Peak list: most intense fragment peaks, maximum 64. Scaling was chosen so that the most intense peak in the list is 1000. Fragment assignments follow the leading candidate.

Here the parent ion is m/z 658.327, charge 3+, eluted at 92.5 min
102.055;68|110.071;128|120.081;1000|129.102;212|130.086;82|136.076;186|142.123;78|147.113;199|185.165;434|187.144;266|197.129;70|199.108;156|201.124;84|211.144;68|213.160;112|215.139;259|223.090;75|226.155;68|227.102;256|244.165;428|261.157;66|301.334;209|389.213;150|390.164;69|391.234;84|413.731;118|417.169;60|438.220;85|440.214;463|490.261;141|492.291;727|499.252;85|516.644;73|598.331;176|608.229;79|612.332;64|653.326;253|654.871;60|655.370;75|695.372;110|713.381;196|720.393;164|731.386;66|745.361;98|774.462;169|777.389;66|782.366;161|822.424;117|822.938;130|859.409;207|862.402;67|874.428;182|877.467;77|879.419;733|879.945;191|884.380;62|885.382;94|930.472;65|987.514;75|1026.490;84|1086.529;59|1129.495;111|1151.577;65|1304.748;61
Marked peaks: 147.113 [y1 +K], 261.157 [y2 +N], 389.213 [y4 +GA], 490.261 [y5 +T], 653.326 [y6 +Y], 782.366 [y7 +E], 879.419 [y8 +P], 440.214 [y8²⁺], 1026.490 [y9 +F], 1129.495 [y10 +C], 215.139 [b2 +IT], 731.386 [b7], 129.102 [y1-H2O], 130.086 [y1-NH3], 862.402 [y8-NH3], 197.129 [b2-H2O], 499.252 [b5-H2O], 612.332 [b6-H2O], 713.381 [b7-H2O], 187.144 [a2], 199.108 [int PE-CO], 201.124 [int SL], 227.102 [int PE], 390.164 [int PEY], 102.055 [Imm-E], 120.081 [Imm-F], 136.076 [Imm-Y]
Plausible peptides:
* ITQSSLTICFPEYTGANK (very high)
Mods: none | Formula: C87H137N21O29S | Matched intensity: 52% | Bond coverage: 11 of 17 | Protein match: Guanine nucleotide-binding protein G(i) subunit alpha-2 (Gnai2, P08752) | Taxon: Mus musculus | Neutral mass: 1971.959 Da | Order taken from the database: I1-T2, Q3-T7, G15-A16

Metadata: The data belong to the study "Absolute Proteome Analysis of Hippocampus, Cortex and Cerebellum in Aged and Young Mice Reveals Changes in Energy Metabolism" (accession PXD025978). The sample comes from Mus musculus. Recorded for this sample: strain: C57BL/10J; extract: SDS lysate, MED FASP LysC and trypsin digest. Peptides were generated by digestion with trypsin. Setup: Q Exactive HF, HCD.